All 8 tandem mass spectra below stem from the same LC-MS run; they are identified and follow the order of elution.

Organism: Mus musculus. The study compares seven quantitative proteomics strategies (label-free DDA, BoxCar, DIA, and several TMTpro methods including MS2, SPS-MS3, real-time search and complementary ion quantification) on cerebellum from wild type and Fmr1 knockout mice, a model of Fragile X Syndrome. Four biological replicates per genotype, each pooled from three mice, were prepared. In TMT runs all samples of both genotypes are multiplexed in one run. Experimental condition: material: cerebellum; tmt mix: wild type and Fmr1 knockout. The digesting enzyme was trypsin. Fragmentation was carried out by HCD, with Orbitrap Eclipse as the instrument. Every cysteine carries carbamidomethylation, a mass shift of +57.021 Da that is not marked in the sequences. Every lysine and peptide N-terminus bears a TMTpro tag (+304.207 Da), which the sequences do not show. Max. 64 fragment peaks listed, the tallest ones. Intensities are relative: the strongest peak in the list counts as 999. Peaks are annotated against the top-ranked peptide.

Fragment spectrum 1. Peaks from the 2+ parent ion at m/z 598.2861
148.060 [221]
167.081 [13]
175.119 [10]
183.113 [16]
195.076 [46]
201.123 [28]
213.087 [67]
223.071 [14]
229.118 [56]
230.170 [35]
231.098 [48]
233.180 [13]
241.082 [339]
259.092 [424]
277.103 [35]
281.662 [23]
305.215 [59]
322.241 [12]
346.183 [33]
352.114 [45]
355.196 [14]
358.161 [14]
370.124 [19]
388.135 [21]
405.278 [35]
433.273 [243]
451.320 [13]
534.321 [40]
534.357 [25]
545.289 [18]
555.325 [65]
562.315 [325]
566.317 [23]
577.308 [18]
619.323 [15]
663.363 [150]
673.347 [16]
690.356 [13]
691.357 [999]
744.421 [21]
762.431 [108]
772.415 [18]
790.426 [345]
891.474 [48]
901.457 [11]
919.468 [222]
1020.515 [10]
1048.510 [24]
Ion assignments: 148.060 is y1; 277.103 is y2; 433.273 is b1; 562.315 is b2; 691.357 is b3; 790.426 is b4; 919.468 is b5; 1048.510 is b6; 259.092 is y2-18; 388.135 is y3-18; 545.289 is b2-17; 673.347 is b3-18; 772.415 is b4-18; 901.457 is b5-18; 405.278 is a1; 534.321 is a2; 663.363 is a3; 762.431 is a4; 891.474 is a5; 1020.515 is a6; 201.123 is internal EV-28; 229.118 is internal EV; 358.161 is internal EEV; 305.215 is intact tag
Proposed sequence: QEEVEEE
Reliability: firm
Other possibilities: -
Explained intensity: 79%
Bonds covered: 6 of 6

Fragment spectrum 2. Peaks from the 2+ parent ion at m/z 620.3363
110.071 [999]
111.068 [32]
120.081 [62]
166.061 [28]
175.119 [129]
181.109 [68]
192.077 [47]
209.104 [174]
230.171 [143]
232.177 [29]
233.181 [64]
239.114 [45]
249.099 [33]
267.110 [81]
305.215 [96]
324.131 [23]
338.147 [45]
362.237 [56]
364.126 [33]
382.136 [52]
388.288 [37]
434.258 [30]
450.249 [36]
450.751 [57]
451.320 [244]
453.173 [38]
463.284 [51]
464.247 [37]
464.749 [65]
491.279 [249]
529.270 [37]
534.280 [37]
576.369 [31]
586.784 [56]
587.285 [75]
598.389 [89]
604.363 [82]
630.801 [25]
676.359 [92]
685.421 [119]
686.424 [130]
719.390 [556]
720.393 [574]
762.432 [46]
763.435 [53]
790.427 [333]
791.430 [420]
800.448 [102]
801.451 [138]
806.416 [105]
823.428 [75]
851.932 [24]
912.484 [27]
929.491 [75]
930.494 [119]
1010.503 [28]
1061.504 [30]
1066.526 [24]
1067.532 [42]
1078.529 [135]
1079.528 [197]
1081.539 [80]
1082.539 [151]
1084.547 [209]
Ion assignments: 175.119 is y1; 806.416 is y7; 434.258 is b1; 491.279 is b2; 676.359 is b4; 823.428 is b5; 463.284 is a2; 120.081 is Imm-F; 305.215 is intact tag
Proposed sequence: EGGQFLER
Reliability: good
Other possibilities: -
Explained intensity: 12%
Bonds covered: 5 of 7

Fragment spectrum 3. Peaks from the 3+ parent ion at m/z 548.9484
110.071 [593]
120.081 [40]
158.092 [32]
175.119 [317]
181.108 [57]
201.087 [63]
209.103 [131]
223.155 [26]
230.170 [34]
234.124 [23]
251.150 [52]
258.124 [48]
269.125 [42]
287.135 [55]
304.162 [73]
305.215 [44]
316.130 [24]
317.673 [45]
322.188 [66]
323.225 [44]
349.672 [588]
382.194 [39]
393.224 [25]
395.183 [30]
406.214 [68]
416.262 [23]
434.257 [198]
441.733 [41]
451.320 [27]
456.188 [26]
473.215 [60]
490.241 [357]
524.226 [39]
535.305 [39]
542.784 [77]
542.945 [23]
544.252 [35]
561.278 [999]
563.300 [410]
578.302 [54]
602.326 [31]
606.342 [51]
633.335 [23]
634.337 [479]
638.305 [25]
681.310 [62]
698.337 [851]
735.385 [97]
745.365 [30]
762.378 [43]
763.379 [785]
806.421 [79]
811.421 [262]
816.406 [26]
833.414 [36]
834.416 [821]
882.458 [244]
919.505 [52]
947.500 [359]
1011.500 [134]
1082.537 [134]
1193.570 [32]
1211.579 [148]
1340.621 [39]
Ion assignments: 175.119 is y1; 304.162 is y2; 490.241 is y3; 561.278 is y4; 698.337 is y5; 349.672 is y5^2+; 811.421 is y6; 406.214 is y6^2+; 882.458 is y7; 441.733 is y7^2+; 1011.500 is y8; 1082.537 is y9; 1211.579 is y10; 434.257 is b1; 563.300 is b2; 634.337 is b3; 763.379 is b4; 834.416 is b5; 947.500 is b6; 542.784 is b7^2+; 578.302 is b8^2+; 158.092 is y1-17; 287.135 is y2-17; 473.215 is y3-17; 544.252 is y4-17; 681.310 is y5-17; 1193.570 is y10-18; 745.365 is b4-18; 816.406 is b5-18; 535.305 is a2; 606.342 is a3; 735.385 is a4; 806.421 is a5; 919.505 is a6; 542.945 is precursor-18^3+; 181.108 is internal HA-28; 201.087 is internal EA; 209.103 is internal HA; 223.155 is internal LH-28; 251.150 is internal LH; 258.124 is internal AW; 316.130 is internal WE; 322.188 is internal ALH; 393.224 is internal ALHA; 395.183 is internal HAW; 524.226 is internal HAWE; 110.071 is Imm-H; 305.215 is intact tag
Proposed sequence: EEAEALHAWER
Reliability: firm
Other possibilities: -
Explained intensity: 95%
Bonds covered: 10 of 10

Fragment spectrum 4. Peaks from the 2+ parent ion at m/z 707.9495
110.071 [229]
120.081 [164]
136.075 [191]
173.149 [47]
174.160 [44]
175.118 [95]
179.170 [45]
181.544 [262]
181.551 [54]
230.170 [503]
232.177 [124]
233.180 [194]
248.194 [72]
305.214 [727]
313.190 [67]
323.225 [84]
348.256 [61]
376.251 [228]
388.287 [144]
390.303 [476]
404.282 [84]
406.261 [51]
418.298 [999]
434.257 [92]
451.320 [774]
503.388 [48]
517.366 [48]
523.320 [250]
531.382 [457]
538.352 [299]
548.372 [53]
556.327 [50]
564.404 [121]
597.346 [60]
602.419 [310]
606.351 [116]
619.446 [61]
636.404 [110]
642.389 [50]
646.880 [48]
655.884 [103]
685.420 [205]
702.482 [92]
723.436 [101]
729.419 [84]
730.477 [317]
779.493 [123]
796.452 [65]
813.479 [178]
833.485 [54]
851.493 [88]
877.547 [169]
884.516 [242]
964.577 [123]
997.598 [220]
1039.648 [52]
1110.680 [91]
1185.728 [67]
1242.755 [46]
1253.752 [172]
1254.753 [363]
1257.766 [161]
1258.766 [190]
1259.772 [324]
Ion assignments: 451.320 is y1; 538.352 is y2; 685.420 is y3; 813.479 is y4; 884.516 is y5; 997.598 is y6; 418.298 is b1; 531.382 is b2; 602.419 is b3; 730.477 is b4; 877.547 is b5; 964.577 is b6; 796.452 is y4-17; 390.303 is a1; 503.388 is a2; 702.482 is a4; 120.081 is Imm-F; 305.214 is intact tag
Proposed sequence: IIAQFSK
Reliability: firm
Other possibilities: -
Explained intensity: 51%
Bonds covered: 6 of 6

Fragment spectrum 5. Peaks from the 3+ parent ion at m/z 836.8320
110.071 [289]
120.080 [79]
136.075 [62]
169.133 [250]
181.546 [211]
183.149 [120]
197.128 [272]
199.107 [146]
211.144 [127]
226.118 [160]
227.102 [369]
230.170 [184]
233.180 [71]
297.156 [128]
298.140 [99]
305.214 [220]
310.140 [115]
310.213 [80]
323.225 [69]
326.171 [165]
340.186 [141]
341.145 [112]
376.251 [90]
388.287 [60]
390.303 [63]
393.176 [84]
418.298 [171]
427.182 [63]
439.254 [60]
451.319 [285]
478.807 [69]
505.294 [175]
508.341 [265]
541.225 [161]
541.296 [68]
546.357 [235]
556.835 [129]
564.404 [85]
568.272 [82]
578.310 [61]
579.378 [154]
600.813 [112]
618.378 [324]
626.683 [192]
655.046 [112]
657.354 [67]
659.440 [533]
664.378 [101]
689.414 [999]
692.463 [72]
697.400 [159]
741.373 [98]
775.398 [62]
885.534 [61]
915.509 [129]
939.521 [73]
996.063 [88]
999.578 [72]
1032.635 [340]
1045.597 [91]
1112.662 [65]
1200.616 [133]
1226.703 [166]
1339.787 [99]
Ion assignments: 451.319 is y1; 508.341 is y2; 579.378 is y3; 692.463 is y4; 1032.635 is y8; 655.046 is y16^3+; 418.298 is b1; 546.357 is b2; 659.440 is b3; 885.534 is b5; 999.578 is b6; 1112.662 is b7; 1226.703 is b8; 1339.787 is b9; 390.303 is a1; 340.186 is internal LPE; 341.145 is internal PEN; 568.272 is internal PENLN; 110.071 is Imm-H; 305.214 is intact tag
Proposed sequence: LQLPENLNIHPVGSLAGK
Reliability: firm
Other possibilities: -
Explained intensity: 35%
Bonds covered: 13 of 17

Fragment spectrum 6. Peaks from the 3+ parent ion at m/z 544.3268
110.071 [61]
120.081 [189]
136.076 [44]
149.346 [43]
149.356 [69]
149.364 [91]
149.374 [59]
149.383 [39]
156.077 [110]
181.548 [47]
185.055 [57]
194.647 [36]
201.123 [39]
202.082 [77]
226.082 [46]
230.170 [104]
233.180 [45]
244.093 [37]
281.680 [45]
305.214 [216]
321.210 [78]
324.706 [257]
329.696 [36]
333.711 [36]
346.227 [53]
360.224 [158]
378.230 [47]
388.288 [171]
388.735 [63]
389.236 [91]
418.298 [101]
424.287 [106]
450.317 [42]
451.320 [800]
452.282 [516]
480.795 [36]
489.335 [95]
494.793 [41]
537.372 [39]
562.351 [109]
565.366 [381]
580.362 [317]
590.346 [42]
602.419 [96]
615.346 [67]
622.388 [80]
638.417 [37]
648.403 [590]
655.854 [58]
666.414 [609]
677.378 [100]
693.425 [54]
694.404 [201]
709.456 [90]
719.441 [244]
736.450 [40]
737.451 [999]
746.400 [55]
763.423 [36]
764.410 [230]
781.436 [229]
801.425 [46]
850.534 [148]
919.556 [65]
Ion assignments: 451.320 is y1; 580.362 is y2; 694.404 is y3; 781.436 is y4; 590.346 is y8^2+; 452.282 is b1; 565.366 is b2; 666.414 is b3; 737.451 is b4; 850.534 is b5; 562.351 is y2-18; 281.680 is y2-18^2+; 677.378 is y3-17; 763.423 is y4-18; 764.410 is y4-17; 648.403 is b3-18; 719.441 is b4-18; 919.556 is b6-18; 424.287 is a1; 537.372 is a2; 638.417 is a3; 709.456 is a4; 201.123 is internal LS; 202.082 is internal SN; 226.082 is internal NE-18; 244.093 is internal NE; 120.081 is Imm-F; 305.214 is intact tag
Proposed sequence: FLTALSNEK
Reliability: firm
Other possibilities: -
Explained intensity: 72%
Bonds covered: 8 of 8

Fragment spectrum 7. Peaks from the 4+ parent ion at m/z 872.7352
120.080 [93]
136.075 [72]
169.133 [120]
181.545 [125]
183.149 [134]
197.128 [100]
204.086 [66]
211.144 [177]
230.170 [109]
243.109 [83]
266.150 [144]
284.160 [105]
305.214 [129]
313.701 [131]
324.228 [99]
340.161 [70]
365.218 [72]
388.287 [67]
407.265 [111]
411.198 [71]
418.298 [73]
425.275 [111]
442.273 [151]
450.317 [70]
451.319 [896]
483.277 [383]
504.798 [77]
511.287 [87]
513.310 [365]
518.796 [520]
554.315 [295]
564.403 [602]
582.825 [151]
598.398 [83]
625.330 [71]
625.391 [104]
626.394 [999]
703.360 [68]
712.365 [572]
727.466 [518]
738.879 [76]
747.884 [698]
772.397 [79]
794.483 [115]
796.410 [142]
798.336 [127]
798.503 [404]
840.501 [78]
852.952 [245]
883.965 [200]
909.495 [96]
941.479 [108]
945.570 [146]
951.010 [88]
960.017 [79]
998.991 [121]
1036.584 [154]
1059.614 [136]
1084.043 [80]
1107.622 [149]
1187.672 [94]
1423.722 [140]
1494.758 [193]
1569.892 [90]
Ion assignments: 451.319 is y1; 564.403 is y2; 727.466 is y3; 798.503 is y4; 945.570 is y5; 1059.614 is y6; 1187.672 is y7; 1569.892 is y11; 442.273 is b1; 513.310 is b2; 626.394 is b3; 313.701 is b3^2+; 794.483 is b5; 483.277 is b8^2+; 1036.584 is b9; 518.796 is b9^2+; 1107.622 is b10; 554.315 is b10^2+; 582.825 is b11^2+; 1423.722 is b14; 712.365 is b14^2+; 1494.758 is b15; 747.884 is b15^2+; 796.410 is b16^2+; 852.952 is b17^2+; 909.495 is b18^2+; 960.017 is b19^2+; 703.360 is b14-18^2+; 738.879 is b15-18^2+; 951.010 is b19-18^2+; 598.398 is a3; 169.133 is internal PV-28; 183.149 is internal LP-28; 197.128 is internal PV; 211.144 is internal LP; 243.109 is internal QN; 266.150 is internal PVS-18; 284.160 is internal PVS; 324.228 is internal PLL; 340.161 is internal PAGGG; 411.198 is internal PAGGGA; 425.275 is internal PLLT; 511.287 is internal PVSVQ; 625.330 is internal PVSVQN; 120.080 is Imm-F; 136.075 is Imm-Y; 305.214 is intact tag
Proposed sequence: HALPAGGGAAGSGDAPLLTPVSVQNFAYLK
Reliability: firm
Other possibilities: -
Explained intensity: 86%
Bonds covered: 21 of 29

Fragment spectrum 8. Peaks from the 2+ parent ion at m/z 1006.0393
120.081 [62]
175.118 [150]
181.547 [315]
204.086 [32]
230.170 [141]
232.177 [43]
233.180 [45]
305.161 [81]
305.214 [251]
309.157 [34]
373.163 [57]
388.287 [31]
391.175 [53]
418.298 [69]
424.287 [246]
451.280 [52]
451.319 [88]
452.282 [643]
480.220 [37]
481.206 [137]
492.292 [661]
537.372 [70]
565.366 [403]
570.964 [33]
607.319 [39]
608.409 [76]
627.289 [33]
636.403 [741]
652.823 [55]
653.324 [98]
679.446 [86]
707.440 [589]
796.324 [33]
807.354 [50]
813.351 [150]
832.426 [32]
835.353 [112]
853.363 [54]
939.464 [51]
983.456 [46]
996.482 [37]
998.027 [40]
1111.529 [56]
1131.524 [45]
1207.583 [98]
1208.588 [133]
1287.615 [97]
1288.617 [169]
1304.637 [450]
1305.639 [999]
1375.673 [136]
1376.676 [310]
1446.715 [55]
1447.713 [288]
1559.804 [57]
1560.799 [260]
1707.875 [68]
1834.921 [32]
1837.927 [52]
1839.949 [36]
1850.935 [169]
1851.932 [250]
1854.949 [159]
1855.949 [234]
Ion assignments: 175.118 is y1; 492.292 is y4; 607.319 is y5; 939.464 is y8; 996.482 is y9; 1207.583 is y11; 1304.637 is y12; 652.823 is y12^2+; 1375.673 is y13; 1446.715 is y14; 1559.804 is y15; 452.282 is b1; 565.366 is b2; 636.403 is b3; 707.440 is b4; 305.161 is y2-17; 1287.615 is y12-17; 424.287 is a1; 537.372 is a2; 608.409 is a3; 679.446 is a4; 309.157 is internal PPN; 480.220 is internal PPNGN; 627.289 is internal PPNGNF; 120.081 is Imm-F; 305.214 is intact tag; 1208.588 is y11 isotope
Proposed sequence: FLAAPPNGNFADAVFR
Reliability: firm
Other possibilities: -
Explained intensity: 53%
Bonds covered: 10 of 15